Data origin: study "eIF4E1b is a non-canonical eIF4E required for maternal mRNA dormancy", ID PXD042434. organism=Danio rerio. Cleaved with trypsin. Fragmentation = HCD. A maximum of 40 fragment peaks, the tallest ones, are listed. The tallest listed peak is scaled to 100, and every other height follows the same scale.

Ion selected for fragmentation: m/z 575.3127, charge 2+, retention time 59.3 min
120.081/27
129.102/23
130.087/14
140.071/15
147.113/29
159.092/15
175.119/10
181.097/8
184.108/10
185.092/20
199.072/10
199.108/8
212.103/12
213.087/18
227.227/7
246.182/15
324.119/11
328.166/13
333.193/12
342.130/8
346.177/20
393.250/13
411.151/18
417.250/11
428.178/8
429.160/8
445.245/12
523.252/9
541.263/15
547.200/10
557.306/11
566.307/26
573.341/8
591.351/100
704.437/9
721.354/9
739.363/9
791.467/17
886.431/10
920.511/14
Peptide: QTESIPTFVK
Probability: 99%
Modifications: none
Precursor mass error: +2.7 ppm
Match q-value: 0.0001
Precursor neutral mass: 1148.611 Da
Order taken from the database: Q1-T2, P6-T7
Fragment matches: 120.081 [imm. F], 129.102 [y1-H2O], 130.087 [y1-NH3], 147.113 [y1], 181.097 [int. PT-H2O], 199.108 [int. PT], 212.103 [b2-H2O], 213.087 [b2-NH3], 246.182 [y2], 328.166 [int. PTF-H2O], 342.130 [b3-NH3], 346.177 [int. PTF], 393.250 [y3], 428.178 [b4-H2O], 429.160 [b4-NH3], 445.245 [int. PTFV], 541.263 [b5-H2O], 566.307 [precursor-H2O 2+], 573.341 [y5-H2O], 591.351 [y5], 704.437 [y6], 739.363 [b7-H2O], 791.467 [y7], 886.431 [b8-H2O], 920.511 [y8]